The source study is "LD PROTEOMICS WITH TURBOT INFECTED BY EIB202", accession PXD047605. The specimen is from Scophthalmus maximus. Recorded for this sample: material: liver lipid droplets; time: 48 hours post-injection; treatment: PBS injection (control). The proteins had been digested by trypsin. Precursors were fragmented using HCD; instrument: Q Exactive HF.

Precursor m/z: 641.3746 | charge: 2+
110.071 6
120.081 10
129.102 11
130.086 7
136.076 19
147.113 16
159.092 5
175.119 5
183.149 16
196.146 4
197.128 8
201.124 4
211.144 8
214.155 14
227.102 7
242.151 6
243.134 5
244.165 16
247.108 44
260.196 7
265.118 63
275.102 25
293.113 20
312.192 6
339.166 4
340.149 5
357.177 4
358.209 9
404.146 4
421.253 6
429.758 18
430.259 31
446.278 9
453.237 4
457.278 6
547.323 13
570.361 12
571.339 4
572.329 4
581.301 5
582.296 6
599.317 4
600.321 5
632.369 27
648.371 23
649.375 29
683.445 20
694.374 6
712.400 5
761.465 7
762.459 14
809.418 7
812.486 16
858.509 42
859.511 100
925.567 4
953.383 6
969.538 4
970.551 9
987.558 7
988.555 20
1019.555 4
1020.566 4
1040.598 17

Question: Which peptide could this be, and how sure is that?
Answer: QLDLEIIVNPK
P(correct): 99%
Other candidates: none

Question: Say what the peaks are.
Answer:
129.10  y1-H2O
130.09  y1-NH3
147.11  y1
214.16  a2
242.15  b2
244.17  y2
339.17  b3-H2O
340.15  b3-NH3
357.18  b3
358.21  y3
453.24  b4-NH3
457.28  y4
570.36  y5
632.37  parent-H2O++
683.45  y6
694.37  b6-H2O
812.49  y7
925.57  y8
1020.57  b9-H2O
1040.60  y9

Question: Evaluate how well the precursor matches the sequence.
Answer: We calculate m/z 641.3743, so the error is +0.5 ppm.